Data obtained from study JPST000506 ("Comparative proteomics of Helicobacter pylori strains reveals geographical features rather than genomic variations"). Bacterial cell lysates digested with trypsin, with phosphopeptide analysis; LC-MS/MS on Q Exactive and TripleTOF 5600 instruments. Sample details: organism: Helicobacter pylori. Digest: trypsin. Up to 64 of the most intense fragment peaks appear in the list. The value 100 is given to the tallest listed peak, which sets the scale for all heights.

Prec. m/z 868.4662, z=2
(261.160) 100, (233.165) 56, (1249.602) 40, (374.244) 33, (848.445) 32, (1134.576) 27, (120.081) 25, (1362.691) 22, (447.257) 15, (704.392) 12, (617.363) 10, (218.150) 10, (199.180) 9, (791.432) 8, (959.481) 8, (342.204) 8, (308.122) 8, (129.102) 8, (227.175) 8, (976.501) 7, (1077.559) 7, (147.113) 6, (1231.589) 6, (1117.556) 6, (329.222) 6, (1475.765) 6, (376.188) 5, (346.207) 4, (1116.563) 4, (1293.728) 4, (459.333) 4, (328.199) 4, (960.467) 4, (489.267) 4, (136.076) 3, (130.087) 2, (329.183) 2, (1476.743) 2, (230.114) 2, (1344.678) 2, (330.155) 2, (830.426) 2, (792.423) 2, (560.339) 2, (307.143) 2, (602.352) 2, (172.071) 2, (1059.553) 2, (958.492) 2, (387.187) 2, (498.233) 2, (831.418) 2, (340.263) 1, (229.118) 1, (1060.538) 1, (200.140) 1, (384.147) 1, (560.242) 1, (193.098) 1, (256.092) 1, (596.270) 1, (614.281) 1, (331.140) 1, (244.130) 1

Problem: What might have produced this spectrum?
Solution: FLILDGTQGSSGLTQAK (secure, 99%)

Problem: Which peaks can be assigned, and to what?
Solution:
imm F	120.081
y1-H2O	129.102
y1-NH3	130.087
y1	147.113
internal LI-CO	199.180
y2-H2O	200.140
y2	218.150
internal LI	227.175
internal LD	229.118
internal TQ	230.114
a2	233.165
b2	261.160
y3-H2O	328.199
y3-NH3	329.183
internal ILD	342.204
y3	346.207
b3	374.244
internal LDGT	387.187
y4	447.257
y5	560.339
b5	602.352
y6	617.363
y7	704.392
y8	791.432
y9-H2O	830.426
y9-NH3	831.418
y9	848.445
y10-H2O	958.492
y10-NH3	959.481
y10	976.501
y11-H2O	1059.553
y11-NH3	1060.538
y11	1077.559
y12-H2O	1116.563
y12-NH3	1117.556
y12	1134.576
y13-H2O	1231.589
y13	1249.602
y14-H2O	1344.678
y14	1362.691
y15	1475.765

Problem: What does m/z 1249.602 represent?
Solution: Peak at m/z 1249.602, assigned y13: the last 13 residues (DGTQGSSGLTQAK), charge 1+.

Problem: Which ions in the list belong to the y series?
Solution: y1, y2, y3, y4, y5, y6, y7, y8, y9, y10, y11, y12, y13, y14 and y15.

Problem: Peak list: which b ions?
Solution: b2, b3 and b5.